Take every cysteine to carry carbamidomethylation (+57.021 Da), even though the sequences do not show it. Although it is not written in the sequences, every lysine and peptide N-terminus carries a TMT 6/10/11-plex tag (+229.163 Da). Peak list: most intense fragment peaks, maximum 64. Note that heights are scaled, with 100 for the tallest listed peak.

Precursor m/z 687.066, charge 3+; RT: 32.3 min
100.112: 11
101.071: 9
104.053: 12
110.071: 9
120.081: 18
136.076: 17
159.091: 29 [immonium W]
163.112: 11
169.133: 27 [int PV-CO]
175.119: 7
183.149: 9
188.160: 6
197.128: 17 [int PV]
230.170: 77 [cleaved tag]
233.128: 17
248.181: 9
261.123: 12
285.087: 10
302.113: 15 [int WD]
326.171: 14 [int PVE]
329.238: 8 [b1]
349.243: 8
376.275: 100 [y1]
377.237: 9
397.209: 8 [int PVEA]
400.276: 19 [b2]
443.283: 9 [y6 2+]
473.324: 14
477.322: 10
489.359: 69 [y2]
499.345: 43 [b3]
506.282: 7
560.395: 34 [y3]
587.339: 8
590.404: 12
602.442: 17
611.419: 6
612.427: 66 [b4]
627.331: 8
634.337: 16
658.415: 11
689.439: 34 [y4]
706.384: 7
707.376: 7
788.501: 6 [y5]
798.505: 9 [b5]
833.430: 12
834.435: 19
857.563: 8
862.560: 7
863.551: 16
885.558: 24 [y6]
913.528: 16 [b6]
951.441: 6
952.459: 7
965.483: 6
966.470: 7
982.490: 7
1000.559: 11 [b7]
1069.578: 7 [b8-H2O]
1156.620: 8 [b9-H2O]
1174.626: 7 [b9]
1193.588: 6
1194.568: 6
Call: VAVIWDSSSPVEALK - 0.99
Molecular formula: C89[13C]8H157N19[15N]2O27; Theoretical neutral mass: 2058.1767 Da; Explained intensity: 62%; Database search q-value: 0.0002; Protein: Anamorsin (CIAPIN1, Q5ZJA2); Position in protein: 12-26; Protein's organism: Gallus gallus

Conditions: The sample comes from Gallus gallus. Conditions of this sample: strain: specific-pathogen-free chicken; material: bursa of Fabricius; fraction: 5. Enzyme: trypsin. Tandem mass spectra were obtained on Q Exactive Plus by means of HCD fragmentation.